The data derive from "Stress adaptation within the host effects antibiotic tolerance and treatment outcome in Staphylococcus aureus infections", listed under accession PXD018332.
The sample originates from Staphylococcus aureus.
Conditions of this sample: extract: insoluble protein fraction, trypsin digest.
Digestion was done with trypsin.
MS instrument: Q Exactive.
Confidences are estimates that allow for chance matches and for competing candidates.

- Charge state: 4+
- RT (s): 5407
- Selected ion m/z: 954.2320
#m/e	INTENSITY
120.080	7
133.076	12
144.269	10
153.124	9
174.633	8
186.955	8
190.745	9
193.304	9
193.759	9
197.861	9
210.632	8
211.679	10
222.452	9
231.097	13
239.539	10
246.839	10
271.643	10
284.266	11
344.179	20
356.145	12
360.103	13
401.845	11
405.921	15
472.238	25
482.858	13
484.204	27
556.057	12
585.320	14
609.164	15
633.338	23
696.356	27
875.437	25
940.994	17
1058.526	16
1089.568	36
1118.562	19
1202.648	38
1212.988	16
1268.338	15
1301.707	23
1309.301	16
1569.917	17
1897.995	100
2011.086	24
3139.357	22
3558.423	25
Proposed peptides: {"TEIQLGGFENLEDEDLIPEEQIVITLSHNNYIK": "90%"}
Modified residues: none
Formula: C169H265N41O59
Theoretical neutral mass: 3812.8996 Da
Mass error: -0.2 ppm
Explained intensity: 55%
Organism: Staphylococcus aureus
Ions assigned:
120.080  immonium F
231.097  b2
344.179  b3
356.145  PEE internal
360.103  DED internal
472.238  b4
484.204  PEEQ internal
585.320  b5
633.338  y16+++
696.356  PEEQIV internal
875.437  y7
940.994  y16-NH3++
1089.568  y9
1202.648  y10
1301.707  y11
1897.995  y16
2011.086  y17